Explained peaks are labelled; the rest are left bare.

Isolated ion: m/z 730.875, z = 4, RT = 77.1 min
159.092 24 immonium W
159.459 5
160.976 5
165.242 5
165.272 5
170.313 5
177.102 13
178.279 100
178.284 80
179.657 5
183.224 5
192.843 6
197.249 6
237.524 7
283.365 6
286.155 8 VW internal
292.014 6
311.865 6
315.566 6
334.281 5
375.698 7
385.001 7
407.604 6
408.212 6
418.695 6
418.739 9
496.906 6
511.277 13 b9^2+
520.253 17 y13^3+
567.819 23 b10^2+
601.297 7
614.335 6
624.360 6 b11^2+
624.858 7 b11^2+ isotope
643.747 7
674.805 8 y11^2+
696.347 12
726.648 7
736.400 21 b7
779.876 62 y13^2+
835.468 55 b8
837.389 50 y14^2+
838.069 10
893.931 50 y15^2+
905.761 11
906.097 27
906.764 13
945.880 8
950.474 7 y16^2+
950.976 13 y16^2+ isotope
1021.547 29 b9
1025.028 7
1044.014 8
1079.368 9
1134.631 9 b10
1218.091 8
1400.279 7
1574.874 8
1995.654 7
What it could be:
1. IHSLEGVVWIIDPIDGTM[Oxidation]NFVHQQR (fairly high, 90%)
PTMs: oxidation on M18
Share of listed intensity explained: 45%
Backbone bonds with an ion: 7 of 24
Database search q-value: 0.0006
Observed mass: 2919.471 Da
Residues the ladder does not order: I1-V7, P13-I14, D15-R25

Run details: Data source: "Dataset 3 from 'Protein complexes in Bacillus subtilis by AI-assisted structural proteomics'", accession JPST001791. The biological material was derived from Bacillus subtilis subsp. subtilis str. 168. Sample conditions: strain: 168; material: cells, soluble proteome; treatment: in-cell crosslinking with DSSO; extract: crosslinked peptides enriched by cation exchange and size exclusion chromatography. Proteolytic enzyme: trypsin. The instrument used was Orbitrap Fusion Lumos.